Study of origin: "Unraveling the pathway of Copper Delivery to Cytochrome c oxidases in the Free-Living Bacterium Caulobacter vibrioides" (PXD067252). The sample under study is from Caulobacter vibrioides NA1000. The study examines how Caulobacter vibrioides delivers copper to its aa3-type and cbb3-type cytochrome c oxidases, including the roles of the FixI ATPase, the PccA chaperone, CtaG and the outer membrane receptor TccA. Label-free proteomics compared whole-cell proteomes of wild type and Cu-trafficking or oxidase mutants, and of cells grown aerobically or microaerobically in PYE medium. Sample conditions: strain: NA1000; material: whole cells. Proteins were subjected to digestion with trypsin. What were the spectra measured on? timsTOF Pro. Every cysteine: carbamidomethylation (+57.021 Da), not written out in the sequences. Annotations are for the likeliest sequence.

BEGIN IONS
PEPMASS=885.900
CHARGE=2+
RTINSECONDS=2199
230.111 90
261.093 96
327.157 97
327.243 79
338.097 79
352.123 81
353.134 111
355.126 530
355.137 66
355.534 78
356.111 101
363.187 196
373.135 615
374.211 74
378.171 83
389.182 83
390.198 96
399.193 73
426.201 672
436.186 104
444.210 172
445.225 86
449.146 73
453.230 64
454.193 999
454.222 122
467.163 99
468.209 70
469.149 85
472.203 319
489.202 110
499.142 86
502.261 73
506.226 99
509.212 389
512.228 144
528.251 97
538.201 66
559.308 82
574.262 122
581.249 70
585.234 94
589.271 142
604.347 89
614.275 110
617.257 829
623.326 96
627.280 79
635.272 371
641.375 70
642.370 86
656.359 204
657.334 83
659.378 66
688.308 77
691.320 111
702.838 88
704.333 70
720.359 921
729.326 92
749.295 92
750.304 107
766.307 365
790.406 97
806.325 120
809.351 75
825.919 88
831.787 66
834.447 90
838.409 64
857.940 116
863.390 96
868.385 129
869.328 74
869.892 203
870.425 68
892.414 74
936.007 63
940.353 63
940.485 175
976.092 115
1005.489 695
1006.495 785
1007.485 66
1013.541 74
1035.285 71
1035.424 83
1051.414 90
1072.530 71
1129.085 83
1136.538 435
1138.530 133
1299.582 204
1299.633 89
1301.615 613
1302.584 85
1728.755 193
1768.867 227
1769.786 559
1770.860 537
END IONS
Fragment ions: y(3) +TDK (363.187) | y(6) +PLM(+15.99) (720.359) | y(9) +GDI (1005.489) | y(10) +M (1136.538) | b(3) +EQD (373.135) | b(4) +V (472.203) | b(5) +Y (635.272) | b(6) +M (766.307) | y(5)-CH4SO (559.308) | y(6)-CH4SO (656.359) | y(10)-CH4SO (1072.530) | y(12)-NH3^2 (691.320) | b(3)-H2O (355.126) | b(3)-NH3 (356.111) | b(4)-H2O (454.193) | b(5)-H2O (617.257) | a(2) (230.111) | a(4) (444.210) | QDVY internal (506.226) | y(9) isotope (1006.495)
Suggested sequence: EQDVYMGDIPLM(+15.99)TDK, 0.90
Mods: oxidation on M12 | Formula: C75H119N17O28S2 | Share of listed intensity explained: 45% | Backbone bonds with an ion: 6 of 14 | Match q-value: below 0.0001 | Protein's organism: Caulobacter vibrioides | Observed mass: 1769.785 Da | Residues the ladder does not order: E1-D3, G7-I9, P10-M12, T13-K15